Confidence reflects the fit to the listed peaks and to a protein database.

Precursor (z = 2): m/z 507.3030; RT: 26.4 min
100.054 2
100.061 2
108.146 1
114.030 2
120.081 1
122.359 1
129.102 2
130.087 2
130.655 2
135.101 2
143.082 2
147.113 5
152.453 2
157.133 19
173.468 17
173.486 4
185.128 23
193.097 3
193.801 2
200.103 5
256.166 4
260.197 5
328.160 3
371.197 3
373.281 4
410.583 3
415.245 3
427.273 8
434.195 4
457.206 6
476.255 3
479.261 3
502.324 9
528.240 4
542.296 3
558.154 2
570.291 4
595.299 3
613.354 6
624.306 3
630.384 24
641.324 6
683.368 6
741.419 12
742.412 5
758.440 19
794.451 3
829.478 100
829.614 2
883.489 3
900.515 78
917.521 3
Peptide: IAAQQEILK (firm)
Molecular formula: C45H80N12O14
Error: -0.2 ppm
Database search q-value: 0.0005
From protein: 5-methyltetrahydropteroyltriglutamate--homocysteine S-methyltransferase (met26, B6K226)
Species: Schizosaccharomyces japonicus
Stretches of unproven order: none
Peak identities:
100.054 2 unassigned
100.061 2 unassigned
108.146 1 unassigned
114.030 2 unassigned
120.081 1 unassigned
122.359 1 unassigned
129.102 2 y1-18
130.087 2 y1-17
130.655 2 unassigned
135.101 2 unassigned
143.082 2 internal AA
147.113 5 y1
152.453 2 unassigned
157.133 19 a2
173.468 17 unassigned
173.486 4 unassigned
185.128 23 b2
193.097 3 unassigned
193.801 2 unassigned
200.103 5 internal AQ
256.166 4 b3
260.197 5 y2
328.160 3 internal AQQ
371.197 3 unassigned
373.281 4 y3
410.583 3 unassigned
415.245 3 y7^2
427.273 8 unassigned
434.195 4 unassigned
457.206 6 internal AQQE
476.255 3 unassigned
479.261 3 unassigned
502.324 9 y4
528.240 4 unassigned
542.296 3 unassigned
558.154 2 unassigned
570.291 4 unassigned
595.299 3 unassigned
613.354 6 y5-17
624.306 3 unassigned
630.384 24 y5
641.324 6 b6
683.368 6 unassigned
741.419 12 y6-17
742.412 5 unassigned
758.440 19 y6
794.451 3 unassigned
829.478 100 y7
829.614 2 unassigned
883.489 3 y8-17
900.515 78 y8
917.521 3 unassigned

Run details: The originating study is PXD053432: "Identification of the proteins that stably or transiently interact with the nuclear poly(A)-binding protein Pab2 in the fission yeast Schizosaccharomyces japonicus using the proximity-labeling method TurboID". Sample species: Schizosaccharomyces japonicus. Sample conditions: material: vegetative cells; genotype: parental strain (untagged); treatment: no bait (parental control); extract: streptavidin enrichment of biotinylated proteins. The sample was digested using trypsin. The mass spectrometer used was Orbitrap Fusion, with HCD as the fragmentation method.